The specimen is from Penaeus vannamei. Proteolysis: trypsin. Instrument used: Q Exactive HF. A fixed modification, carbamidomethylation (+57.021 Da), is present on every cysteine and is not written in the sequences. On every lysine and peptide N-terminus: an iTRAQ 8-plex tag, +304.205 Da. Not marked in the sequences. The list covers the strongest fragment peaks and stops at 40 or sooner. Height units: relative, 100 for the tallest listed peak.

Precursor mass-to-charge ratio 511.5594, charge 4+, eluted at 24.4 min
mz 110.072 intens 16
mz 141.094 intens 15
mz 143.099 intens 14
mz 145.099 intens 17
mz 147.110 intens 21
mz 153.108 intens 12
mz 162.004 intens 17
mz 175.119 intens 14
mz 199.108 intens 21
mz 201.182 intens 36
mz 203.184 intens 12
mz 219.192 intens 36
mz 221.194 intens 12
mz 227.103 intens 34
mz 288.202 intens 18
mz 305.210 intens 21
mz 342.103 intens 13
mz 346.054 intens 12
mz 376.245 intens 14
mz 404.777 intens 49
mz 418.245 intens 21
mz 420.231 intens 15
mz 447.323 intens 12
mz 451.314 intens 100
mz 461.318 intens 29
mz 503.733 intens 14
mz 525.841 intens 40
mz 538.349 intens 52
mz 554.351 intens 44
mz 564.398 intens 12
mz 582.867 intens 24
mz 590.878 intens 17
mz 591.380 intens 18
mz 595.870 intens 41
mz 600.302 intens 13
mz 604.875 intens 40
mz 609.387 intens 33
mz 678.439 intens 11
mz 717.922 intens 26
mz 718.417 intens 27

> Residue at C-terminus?
Lysine (K).

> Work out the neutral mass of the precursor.
Multiplying (m/z − 1.00728) by 4 gives a neutral mass of 2042.208 Da.

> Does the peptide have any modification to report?
No modifications to list.

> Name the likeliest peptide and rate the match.
AKLEGTPEASK
Confidence: almost certain, 99%

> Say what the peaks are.
451.314 (y1); 538.349 (y2); 404.777 (b2²⁺); 554.351 (b5²⁺); 595.870 (b6-H2O²⁺); 604.875 (b6²⁺); 525.841 (b4²⁺); 227.103 (internal PE); 609.387 (y3); 461.318 (b3²⁺); 717.922 (b8²⁺); 199.108 (internal TP); 305.210 (whole tag); 418.245 (y5²⁺); 591.380 (y3-H2O); 376.245 (b1)

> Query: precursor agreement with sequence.
The computed m/z is 511.5608; the error is therefore -2.7 ppm.

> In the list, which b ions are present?
b1, b2, b3, b4, b5, b6 and b8.

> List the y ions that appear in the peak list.
y1, y2, y3 and y5.